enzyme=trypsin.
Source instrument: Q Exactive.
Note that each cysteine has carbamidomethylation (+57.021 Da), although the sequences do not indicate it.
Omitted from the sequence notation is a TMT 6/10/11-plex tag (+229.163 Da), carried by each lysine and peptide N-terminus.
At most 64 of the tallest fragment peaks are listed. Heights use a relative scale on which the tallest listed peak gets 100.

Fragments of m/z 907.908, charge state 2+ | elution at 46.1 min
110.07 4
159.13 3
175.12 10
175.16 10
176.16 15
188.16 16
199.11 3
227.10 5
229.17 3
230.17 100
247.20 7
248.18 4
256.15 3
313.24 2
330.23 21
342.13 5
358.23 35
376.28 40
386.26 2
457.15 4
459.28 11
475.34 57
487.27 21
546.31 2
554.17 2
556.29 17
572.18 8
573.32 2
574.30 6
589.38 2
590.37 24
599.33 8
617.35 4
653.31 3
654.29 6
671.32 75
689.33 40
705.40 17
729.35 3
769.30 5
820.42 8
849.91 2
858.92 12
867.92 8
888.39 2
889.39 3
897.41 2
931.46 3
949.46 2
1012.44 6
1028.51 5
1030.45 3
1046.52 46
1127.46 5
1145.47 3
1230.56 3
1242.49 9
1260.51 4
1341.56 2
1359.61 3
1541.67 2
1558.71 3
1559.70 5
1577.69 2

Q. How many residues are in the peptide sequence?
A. Peptide length = 11 residues.

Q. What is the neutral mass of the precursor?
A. M = (m/z − 1.00728) × 2 = 1813.801 Da.

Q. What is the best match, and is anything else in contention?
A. QES[+79.9663]DPEDDDVK
How sure: 0.99

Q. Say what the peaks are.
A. 376.28 [y1]; 475.34 [y2]; 590.37 [y3]; 705.40 [y4]; 820.42 [y5]; 949.46 [y6]; 1046.52 [y7]; 358.23 [b1]; 487.27 [b2]; 769.30 [b4]; 931.46 [y6-H2O]; 1028.51 [y7-H2O]; 1230.56 [y9-H3PO4]; 1359.61 [y10-H3PO4]; 556.29 [b3-H3PO4]; 671.32 [b4-H3PO4]; 897.41 [b6-H3PO4]; 1012.44 [b7-H3PO4]; 1127.46 [b8-H3PO4]; 1242.49 [b9-H3PO4]; 1341.56 [b10-H3PO4]; 330.23 [a1]; 459.28 [a2]; 858.92 [precursor-H3PO4^2+]; 199.11 [internal-PE-CO]; 227.10 [internal-PE]; 342.13 [internal-DPE]; 457.15 [internal-DPED]; 572.18 [internal-PEDDD]; 230.17 [cleaved tag]

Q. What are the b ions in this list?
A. b1, b2 and b4.